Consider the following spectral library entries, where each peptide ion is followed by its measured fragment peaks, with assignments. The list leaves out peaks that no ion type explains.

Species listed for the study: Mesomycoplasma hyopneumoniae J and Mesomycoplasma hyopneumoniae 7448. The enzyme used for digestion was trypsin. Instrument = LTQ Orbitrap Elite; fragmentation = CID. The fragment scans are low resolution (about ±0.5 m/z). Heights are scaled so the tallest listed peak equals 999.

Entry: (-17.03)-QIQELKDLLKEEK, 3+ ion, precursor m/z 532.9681
BEGIN PEAKS
(225.1,99) b2+
(276.1,401) y2+
(353.1,451) b3+
(380.3,887) y6++
(387.2,309) y3-H2O+
(405.2,201) y3+
(482.2,419) b4+
(501.9,618) y8++
(558.5,840) y9++
(622.9,650) y10++
(646.4,359) y5+
(652.5,446) b11-H2O++
(661.4,999) b11++
(686.8,214) y11++
(725.9,338) b12++
(759.5,93) y6+
(838.4,879) b7+
(839.4,221) b7+ iso1
END PEAKS
Certainty: 99%

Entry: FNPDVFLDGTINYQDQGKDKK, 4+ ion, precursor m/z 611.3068
BEGIN PEAKS
(262.1,86) b2+
(331.2,72) a3+
(668.9,325) y11++
(703.3,203) y6+ or b6-NH3+
(719.5,96) y12++
(720.4,193) b6+
(727.8,999) y19+++
(748.1,341) y13++
(805.4,395) y14++
(862.1,132) y15++
END PEAKS
Certainty: 99%